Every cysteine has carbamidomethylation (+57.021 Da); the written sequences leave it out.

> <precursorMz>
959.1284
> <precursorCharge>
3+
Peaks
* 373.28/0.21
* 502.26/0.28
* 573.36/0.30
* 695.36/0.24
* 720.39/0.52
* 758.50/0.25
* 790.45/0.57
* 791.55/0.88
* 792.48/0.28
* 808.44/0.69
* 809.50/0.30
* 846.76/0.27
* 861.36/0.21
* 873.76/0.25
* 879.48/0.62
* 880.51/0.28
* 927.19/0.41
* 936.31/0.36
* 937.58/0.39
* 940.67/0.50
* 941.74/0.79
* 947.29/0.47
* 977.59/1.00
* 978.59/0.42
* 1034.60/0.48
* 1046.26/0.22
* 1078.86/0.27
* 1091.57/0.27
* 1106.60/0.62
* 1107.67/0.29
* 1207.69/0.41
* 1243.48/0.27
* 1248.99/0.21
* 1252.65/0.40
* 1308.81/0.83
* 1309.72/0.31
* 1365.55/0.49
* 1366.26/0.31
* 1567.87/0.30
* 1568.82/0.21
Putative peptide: AFTM(+15.99)DLIAGGTESSAVTTEWAM(+15.99)AELLK
Confidence in the match: firm
PTMs: oxidation on M4 and oxidation on M22
Theoretical neutral mass: 2874.3667 Da
Annotation: 373.28: y3, 502.26: y4, 573.36: y5, 695.36: b6, 720.39: y6, 790.45: b7-H2O, 791.55: y7, 792.48: y7 iso1, 808.44: b7, 809.50: b7 iso1, 879.48: b8, 880.51: b8 iso1, 977.59: y8, 978.59: y8 iso1, 1034.60: y20^2, 1078.86: b21^2, 1106.60: y9, 1107.67: y9 iso1, 1207.69: y10, 1308.81: b25^2 or y11, 1365.55: b26^2, 1567.87: b16, 1568.82: b16 iso1

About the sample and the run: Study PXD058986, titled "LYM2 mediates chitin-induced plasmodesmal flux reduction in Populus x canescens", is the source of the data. organism=Populus tremula x Populus alba. The study asks whether poplar LYM2 paralogs and PcLYM2-2 splice variants are made as proteins and bind chitin. Leaf protein extracts of soil-grown grey poplar were enriched on chitin magnetic beads, and the pull-downs were separated by SDS-PAGE, digested in-gel and analysed by LC-MS/MS; there is no control group. Sample conditions: strain: INRA 717-1B4; material: leaf; extract: chitin bead affinity pull-down, SDS-PAGE gel slice in-gel tryptic digest. Digest: trypsin. For these measurements the instrument was LTQ Orbitrap Velos. Expect fragment mass errors of up to 0.5 m/z.